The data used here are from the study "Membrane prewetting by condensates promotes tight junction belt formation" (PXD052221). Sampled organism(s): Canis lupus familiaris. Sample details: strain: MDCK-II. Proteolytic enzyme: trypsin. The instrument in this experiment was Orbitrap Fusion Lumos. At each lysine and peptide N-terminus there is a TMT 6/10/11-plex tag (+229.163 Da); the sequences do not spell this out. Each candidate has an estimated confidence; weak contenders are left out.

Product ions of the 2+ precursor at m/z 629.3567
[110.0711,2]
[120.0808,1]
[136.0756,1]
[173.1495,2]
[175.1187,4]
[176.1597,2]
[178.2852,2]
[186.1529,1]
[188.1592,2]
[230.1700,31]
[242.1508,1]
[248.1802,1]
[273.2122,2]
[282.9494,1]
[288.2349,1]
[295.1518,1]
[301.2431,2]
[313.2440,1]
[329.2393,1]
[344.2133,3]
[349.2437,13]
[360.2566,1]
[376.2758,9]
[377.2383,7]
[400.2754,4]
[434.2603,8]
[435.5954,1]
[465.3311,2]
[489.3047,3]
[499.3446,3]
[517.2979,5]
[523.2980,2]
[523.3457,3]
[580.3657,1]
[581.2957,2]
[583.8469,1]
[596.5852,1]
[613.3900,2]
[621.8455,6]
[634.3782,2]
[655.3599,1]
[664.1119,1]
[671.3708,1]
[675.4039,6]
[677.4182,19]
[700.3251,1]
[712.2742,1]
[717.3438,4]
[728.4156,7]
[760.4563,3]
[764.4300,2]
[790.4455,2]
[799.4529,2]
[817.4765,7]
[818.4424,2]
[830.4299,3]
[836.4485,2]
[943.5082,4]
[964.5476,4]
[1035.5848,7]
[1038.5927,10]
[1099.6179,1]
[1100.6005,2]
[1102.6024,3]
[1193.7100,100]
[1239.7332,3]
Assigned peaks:
230.1700 cleaved tag
677.4182 y4
349.2437 a1
376.2758 y1
434.2603 b2
377.2383 b1
817.4765 y6-CH4SO
517.2979 b3-CH4SO
760.4563 y5-CH4SO
523.3457 y2
581.2957 b3
818.4424 b6-CH4SO
120.0808 immonium F
580.3657 y3
671.3708 b5-CH4SO
Peptide call: FGM(ox)PGFK (0.99)
PTMs: oxidation on M3 | Elemental formula: C54[13C]8H94N10[15N]2O13S | Calculated monoisotopic mass: 1256.6993 Da | Share of listed intensity explained: 33% | Stretches of unproven order: none